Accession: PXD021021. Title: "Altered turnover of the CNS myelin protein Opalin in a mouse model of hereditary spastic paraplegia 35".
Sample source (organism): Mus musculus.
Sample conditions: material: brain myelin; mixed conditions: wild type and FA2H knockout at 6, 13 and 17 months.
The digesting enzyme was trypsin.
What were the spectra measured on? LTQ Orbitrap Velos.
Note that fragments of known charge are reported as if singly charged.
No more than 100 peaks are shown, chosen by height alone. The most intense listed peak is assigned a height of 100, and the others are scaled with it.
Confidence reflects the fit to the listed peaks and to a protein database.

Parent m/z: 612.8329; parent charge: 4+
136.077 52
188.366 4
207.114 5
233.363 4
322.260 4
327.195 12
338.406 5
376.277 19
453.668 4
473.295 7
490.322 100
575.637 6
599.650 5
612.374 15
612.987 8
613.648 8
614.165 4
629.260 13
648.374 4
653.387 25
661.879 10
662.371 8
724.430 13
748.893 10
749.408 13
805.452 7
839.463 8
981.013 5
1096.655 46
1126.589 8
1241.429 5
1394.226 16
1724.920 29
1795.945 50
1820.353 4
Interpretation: LQFHNVK[+229.1629]PEC[+71.0371]LDAYNK[+229.1629]
Conf.: high
PTMs: a TMT 6/10/11-plex tag on K7, propionamide on C10 and a TMT 6/10/11-plex tag on K16; Monoisotopic mass: 2447.3037 Da; Mass error: -0.5 ppm; Intensity explained: 77%; Bond coverage: 8 of 15; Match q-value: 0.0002; From protein: Protein NipSnap homolog 2 (Nipsnap2, O55126); Protein positions: 71-86; Precursor neutral mass: 2447.302 Da; Stretches of unproven order: L1-K7, P8-E9
Peaks accounted for: 136.08 immonium Y, 327.20 y3(2+), 376.28 y1, 473.30 y2-NH3, 490.32 y2, 575.64 b12(3+), 629.26 PEC[+71.0371]LD internal, 653.39 y3, 661.88 b9(2+), 724.43 y4, 748.89 b10(2+), 805.45 b11(2+), 839.46 y5, 1096.66 b7, 1126.59 y7, 1724.92 b12, 1795.95 b13